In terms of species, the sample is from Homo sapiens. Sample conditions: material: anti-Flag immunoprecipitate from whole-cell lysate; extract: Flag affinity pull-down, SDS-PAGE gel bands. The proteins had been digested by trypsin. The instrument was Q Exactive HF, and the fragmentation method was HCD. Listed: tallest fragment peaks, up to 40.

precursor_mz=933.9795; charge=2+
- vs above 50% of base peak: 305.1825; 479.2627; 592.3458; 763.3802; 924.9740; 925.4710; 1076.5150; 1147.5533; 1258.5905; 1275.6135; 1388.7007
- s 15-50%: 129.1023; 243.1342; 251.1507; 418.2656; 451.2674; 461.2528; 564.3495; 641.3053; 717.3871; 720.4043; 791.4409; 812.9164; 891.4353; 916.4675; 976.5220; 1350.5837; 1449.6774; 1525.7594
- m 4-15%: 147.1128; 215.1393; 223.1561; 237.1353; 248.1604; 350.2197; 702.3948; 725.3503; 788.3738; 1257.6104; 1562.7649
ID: EIVHIQAGQC[Propionamide]GNQIGTK [very high]
Molecular formula: C78H131N25O26S
Calculated mass: 1865.9418 Da
Intensity explained: 91%
Cleavages seen: 12 of 16
From protein: Tubulin beta-6 chain (TUBB6, Q9BUF5)
Assignments: 147.1128 is y1 | 248.1604 is y2 | 305.1825 is y3 | 418.2656 is y4 | 717.3871 is y7 | 891.4353 is y8 | 1076.5150 is y10 | 1147.5533 is y11 | 1275.6135 is y12 | 1388.7007 is y13 | 1525.7594 is y14 | 763.3802 is y14(2+) | 812.9164 is y15(2+) | 243.1342 is b2 | 479.2627 is b4 | 592.3458 is b5 | 720.4043 is b6 | 791.4409 is b7 | 976.5220 is b9 | 725.3503 is b13(2+) | 1562.7649 is b14 | 129.1023 is y1-H2O | 1257.6104 is y12-H2O | 1258.5905 is y12-NH3 | 461.2528 is b4-H2O | 702.3948 is b6-H2O | 215.1393 is a2 | 451.2674 is a4 | 564.3495 is a5 | 924.9740 is precursor-H2O(2+) | 925.4710 is precursor-NH3(2+) | 223.1561 is HI-CO internal | 237.1353 is VH internal | 251.1507 is HI internal | 350.2197 is IVH internal